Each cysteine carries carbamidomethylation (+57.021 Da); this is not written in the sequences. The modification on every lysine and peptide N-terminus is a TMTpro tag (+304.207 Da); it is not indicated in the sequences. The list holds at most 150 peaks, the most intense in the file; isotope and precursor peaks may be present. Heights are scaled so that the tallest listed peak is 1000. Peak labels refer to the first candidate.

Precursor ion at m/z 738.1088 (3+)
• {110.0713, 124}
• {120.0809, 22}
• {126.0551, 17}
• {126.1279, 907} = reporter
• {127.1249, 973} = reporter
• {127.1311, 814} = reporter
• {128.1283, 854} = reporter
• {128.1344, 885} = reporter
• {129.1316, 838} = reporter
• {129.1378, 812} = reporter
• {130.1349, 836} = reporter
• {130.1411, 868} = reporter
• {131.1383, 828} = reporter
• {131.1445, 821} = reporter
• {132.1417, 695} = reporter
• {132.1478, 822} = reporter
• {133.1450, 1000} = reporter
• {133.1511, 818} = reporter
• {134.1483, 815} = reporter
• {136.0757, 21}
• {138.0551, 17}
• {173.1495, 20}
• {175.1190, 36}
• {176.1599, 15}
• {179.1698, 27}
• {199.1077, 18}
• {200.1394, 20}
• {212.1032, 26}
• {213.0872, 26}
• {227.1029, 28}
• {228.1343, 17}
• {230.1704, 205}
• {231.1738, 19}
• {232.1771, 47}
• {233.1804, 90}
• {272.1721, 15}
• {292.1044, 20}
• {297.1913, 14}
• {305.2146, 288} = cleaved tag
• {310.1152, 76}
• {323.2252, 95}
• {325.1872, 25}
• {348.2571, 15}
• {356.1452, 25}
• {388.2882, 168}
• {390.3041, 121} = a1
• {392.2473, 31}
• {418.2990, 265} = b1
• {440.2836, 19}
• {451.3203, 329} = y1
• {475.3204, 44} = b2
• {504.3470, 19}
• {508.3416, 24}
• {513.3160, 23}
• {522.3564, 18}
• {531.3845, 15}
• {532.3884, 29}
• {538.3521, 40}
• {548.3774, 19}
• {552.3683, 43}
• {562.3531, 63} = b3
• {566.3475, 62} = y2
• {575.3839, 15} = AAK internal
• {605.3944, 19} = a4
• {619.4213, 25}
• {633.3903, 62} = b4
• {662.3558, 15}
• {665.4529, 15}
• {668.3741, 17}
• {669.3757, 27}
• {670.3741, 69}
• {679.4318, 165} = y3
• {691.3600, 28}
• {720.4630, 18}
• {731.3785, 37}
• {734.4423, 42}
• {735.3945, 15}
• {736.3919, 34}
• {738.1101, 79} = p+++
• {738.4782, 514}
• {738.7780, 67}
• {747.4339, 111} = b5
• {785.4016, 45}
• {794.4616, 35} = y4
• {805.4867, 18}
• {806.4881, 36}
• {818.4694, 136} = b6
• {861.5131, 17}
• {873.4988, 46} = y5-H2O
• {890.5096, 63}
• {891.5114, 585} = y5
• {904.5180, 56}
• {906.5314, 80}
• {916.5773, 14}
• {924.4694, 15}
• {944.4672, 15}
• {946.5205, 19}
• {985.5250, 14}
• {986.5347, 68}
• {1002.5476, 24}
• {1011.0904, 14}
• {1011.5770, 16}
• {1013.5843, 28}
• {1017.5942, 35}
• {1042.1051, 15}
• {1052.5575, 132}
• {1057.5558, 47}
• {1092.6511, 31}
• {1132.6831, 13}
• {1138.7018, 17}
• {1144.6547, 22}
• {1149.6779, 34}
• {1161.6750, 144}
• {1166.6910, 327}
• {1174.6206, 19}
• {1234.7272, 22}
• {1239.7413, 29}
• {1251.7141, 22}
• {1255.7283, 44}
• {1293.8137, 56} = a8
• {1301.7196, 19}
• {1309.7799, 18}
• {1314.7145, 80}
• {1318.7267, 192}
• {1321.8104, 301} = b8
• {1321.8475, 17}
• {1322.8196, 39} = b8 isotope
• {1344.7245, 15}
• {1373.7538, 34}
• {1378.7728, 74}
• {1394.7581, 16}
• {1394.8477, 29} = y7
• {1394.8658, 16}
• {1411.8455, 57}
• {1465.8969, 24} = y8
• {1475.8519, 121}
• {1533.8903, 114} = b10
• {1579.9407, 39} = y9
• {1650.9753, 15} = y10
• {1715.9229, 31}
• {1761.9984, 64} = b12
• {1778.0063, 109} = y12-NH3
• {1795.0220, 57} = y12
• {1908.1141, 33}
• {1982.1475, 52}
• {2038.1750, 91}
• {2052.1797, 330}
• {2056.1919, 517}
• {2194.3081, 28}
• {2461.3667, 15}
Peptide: IGSANAAKPDLDK [firm]
PTMs: only the fixed ones
Error: +0.0 ppm
Matched intensity: 75%
Cleavages seen: 11 of 12
From protein: Mitochondrial import receptor subunit TOM70 (Tomm70, Q75Q39)
Location: 344-356
Organism: Rattus norvegicus
Measured neutral mass: 2211.305 Da

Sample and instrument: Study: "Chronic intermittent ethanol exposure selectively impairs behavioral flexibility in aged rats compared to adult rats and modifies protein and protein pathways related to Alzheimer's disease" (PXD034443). Sampled organism(s): Rattus norvegicus. Experimental condition: material: hippocampus; time: young adult (8 weeks old at start); tmt mix: ethanol gavage and water gavage rats; fraction: 9. Enzyme: trypsin. Acquisition instrument: Q Exactive HF.